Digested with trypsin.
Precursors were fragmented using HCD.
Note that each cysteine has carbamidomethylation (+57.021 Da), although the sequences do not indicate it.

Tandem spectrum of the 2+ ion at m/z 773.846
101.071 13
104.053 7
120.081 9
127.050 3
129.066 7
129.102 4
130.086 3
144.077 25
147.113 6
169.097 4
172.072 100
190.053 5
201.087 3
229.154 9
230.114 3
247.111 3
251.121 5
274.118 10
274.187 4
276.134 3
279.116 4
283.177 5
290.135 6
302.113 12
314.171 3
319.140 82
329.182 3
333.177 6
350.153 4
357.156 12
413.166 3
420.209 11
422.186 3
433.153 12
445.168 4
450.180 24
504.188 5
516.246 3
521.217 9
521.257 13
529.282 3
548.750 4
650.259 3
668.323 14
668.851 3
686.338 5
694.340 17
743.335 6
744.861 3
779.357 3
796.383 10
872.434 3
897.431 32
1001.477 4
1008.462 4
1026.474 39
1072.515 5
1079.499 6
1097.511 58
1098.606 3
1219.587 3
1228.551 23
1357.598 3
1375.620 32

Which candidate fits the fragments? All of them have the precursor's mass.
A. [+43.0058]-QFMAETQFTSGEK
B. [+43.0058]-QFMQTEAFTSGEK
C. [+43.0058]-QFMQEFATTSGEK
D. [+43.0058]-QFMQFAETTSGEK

Final answer: A, [+43.0058]-QFMAETQFTSGEK.

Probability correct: 99%
Annotation: y1 = 147.113 | y3 = 333.177 | y4 = 420.209 | y5 = 521.257 | y6 = 668.323 | y7 = 796.383 | y8 = 897.431 | y9 = 1026.474 | y10 = 1097.511 | y11 = 1228.551 | y12 = 1375.620 | b1 = 172.072 | b2 = 319.140 | b3 = 450.180 | b4 = 521.217 | b5 = 650.259 | y1-H2O = 129.102 | y1-NH3 = 130.086 | y7-NH3 = 779.357 | y9-H2O = 1008.462 | y10-H2O = 1079.499 | y12-H2O = 1357.598 | b2-NH3 = 302.113 | b3-NH3 = 433.153 | b4-NH3 = 504.188 | a1 = 144.077 | a3 = 422.186 | int(AE) = 201.087 | int(TQ) = 230.114 | int(FM-CO) = 251.121 | int(QF) = 276.134 | int(FM) = 279.116 | int(FMA) = 350.153 | imm. Q = 101.071 | imm. M = 104.053 | imm. F = 120.081